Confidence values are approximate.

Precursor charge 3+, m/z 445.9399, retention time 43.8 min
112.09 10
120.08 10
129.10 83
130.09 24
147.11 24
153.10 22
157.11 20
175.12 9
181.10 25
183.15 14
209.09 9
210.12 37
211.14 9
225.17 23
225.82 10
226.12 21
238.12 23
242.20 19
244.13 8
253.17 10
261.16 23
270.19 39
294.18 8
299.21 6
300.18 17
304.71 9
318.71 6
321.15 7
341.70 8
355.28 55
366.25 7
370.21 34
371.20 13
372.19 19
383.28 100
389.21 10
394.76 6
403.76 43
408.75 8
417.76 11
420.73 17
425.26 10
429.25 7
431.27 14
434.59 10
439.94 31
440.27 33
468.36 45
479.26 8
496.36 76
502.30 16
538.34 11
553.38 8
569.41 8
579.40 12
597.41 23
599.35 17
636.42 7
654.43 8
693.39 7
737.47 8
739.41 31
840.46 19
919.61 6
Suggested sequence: RILLTGT[Dehydrated]PLQNK, probability 45%; RLLLTGT[Dehydrated]PLQNK, probability 45%
The sequence fits with Ile and with Leu.
Observed mass: 1334.798 Da
Explained peaks for the leading candidate:
147.11: y1+
261.16: y2+
389.21: y3+
502.30: y4+
599.35: y5+
300.18: y5++
341.70: y6++
739.41: y7+
370.21: y7++
840.46: y8+
420.73: y8++
270.19: b2+
383.28: b3+
496.36: b4+
597.41: b5+
299.21: b5++
654.43: b6+
737.47: b7+
417.76: b8++
538.34: b10++
129.10: y1-H2O+
130.09: y1-NH3+
244.13: y2-NH3+
371.20: y3-H2O+
372.19: y3-NH3+
253.17: b2-NH3+
366.25: b3-NH3+
579.40: b5-H2O+
636.42: b6-H2O+
318.71: b6-H2O++
408.75: b8-H2O++
242.20: a2+
355.28: a3+
468.36: a4+
569.41: a5+
439.94: parent-H2O+++
153.10: T[Dehydrated]P-CO internal
181.10: T[Dehydrated]P internal
183.15: PL-CO internal
211.14: PL internal
238.12: GT[Dehydrated]P internal
294.18: T[Dehydrated]PL internal
112.09: immonium R-NH3
440.27: parent-H2O+++ M+1

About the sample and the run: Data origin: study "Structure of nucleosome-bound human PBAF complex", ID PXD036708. Species sampled: Homo sapiens. The peptides come from proteins digested with trypsin. Peptides were fragmented with HCD and the spectra were recorded on Q Exactive.